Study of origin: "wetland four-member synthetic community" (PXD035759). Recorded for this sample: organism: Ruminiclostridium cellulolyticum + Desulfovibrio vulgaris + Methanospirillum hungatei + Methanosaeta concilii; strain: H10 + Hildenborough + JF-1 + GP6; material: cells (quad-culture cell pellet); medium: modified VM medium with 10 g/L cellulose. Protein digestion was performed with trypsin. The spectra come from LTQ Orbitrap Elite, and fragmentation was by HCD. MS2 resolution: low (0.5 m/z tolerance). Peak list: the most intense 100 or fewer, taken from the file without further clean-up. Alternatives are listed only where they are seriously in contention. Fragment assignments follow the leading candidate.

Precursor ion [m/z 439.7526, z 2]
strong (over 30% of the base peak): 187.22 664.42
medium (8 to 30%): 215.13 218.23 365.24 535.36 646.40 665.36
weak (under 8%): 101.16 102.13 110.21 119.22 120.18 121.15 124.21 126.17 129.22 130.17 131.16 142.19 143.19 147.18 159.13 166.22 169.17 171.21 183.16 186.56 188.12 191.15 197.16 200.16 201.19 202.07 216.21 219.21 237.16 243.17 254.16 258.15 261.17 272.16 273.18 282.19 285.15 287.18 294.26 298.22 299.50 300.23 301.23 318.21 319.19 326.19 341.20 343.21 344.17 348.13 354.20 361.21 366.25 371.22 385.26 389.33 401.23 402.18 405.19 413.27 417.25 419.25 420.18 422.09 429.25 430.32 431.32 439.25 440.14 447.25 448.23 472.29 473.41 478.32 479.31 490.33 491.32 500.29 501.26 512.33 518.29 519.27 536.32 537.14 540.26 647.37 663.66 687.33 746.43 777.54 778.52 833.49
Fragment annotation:
147.18 → y_1
218.23 → y_2
365.24 → y_3
535.36 → y_5
664.42 → y_6
777.54 → y_7
389.33 → y_7^2+
215.13 → b_2
401.23 → b_4
129.22 → y_1-H2O
518.29 → y_5-NH3
646.40 → y_6-H2O
187.22 → a_2
120.18 → imm. F
366.25 → y_3 iso1
402.18 → b_4 iso1
519.27 → y_5-NH3 iso1
536.32 → y_5 iso1
665.36 → y_6 iso1
778.52 → y_7 iso1
Best hit: TIEGLFAK
ID confidence: 99%
Modifications: none; Formula: C41H67N9O12; Calculated mass: 877.4909 Da; Bond coverage: 7 of 7; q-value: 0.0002; Protein's organism: Ruminiclostridium cellulolyticum; Precursor neutral mass: 877.491 Da; Order taken from the database: none